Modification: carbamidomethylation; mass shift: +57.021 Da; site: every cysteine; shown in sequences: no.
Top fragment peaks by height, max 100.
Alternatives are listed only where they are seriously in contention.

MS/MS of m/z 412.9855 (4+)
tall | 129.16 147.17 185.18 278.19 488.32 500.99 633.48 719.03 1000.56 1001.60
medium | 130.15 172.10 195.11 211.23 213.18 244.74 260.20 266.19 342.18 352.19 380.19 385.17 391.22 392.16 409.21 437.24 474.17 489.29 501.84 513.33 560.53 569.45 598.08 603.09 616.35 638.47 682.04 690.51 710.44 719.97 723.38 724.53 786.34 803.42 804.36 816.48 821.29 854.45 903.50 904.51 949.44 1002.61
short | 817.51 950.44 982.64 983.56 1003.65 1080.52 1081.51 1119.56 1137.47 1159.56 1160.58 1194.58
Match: VLGNAGHPSSLKPIMK
Confidence: 0.99
Other possibilities: nothing close
PTMs: none
Molecular formula: C73H125N21O20S
Calculated monoisotopic mass: 1647.9130 Da
Precursor error: -0.1 ppm
Cleavages seen: 13 of 15
Source protein: Vitellogenin 2 (vtg2, Q1MTC4)
Location: 483-498
Residues whose order the peaks leave open: V1-L2, S10-L11
Assigned peaks: a2 at 185.18, y9 at 1000.56, y1-H2O at 129.16, y4 at 488.32, y14 2+ at 719.03, y9 iso1 at 1001.60, y9 2+ at 500.99, y2 at 278.19, y12 2+ at 633.48, y1 at 147.17, b2-H2O at 195.11, b5-H2O at 437.24, y11 2+ at 598.08, b2 at 213.18, y4 iso1 at 489.29, y10 2+ at 569.45, y4 2+ at 244.74, y10-H2O 2+ at 560.53, y13 2+ at 690.51, y5 at 616.35, y10 3+ at 380.19, y8 at 903.50, y3 at 391.22, y2-H2O at 260.20, y7 at 816.48, y9-H2O at 982.64, y7 iso1 at 817.51

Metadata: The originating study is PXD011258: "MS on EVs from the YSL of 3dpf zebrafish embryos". Taxonomy: Danio rerio. Peptides were generated by digestion with trypsin. Instrument: LTQ Orbitrap; fragmentation: HCD. Expect fragment mass errors of up to 0.5 m/z.